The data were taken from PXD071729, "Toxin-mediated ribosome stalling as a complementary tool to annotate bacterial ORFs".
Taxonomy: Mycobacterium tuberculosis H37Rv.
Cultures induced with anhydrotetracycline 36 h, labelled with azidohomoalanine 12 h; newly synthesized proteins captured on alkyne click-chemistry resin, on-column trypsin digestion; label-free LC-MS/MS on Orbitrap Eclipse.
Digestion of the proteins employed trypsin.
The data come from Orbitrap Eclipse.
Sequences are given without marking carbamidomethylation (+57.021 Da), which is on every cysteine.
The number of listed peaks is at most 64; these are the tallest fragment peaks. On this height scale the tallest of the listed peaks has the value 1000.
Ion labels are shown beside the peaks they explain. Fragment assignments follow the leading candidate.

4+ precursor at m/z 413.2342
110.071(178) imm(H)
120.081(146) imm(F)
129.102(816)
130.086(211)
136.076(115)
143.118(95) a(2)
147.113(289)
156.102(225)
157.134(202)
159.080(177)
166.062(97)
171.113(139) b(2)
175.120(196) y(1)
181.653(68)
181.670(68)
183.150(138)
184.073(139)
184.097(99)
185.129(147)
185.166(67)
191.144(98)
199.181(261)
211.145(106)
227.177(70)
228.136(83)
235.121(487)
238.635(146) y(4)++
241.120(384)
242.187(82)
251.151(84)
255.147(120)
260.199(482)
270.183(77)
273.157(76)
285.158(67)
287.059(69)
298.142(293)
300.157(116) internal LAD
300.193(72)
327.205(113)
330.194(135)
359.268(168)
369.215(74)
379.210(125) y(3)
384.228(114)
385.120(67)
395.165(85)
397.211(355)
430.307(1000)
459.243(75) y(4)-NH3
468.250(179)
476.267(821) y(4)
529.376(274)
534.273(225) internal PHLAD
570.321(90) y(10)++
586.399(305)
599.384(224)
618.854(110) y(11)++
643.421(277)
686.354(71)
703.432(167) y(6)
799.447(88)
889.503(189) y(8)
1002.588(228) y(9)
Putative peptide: IGSGVPHLADVKPFGR 0.99
Bonds covered: 9 of 15; Taxon: Mycobacterium tuberculosis; Residues the ladder does not order: I1-G2, S3-V5, A9-D10, V11-K12, F14-G15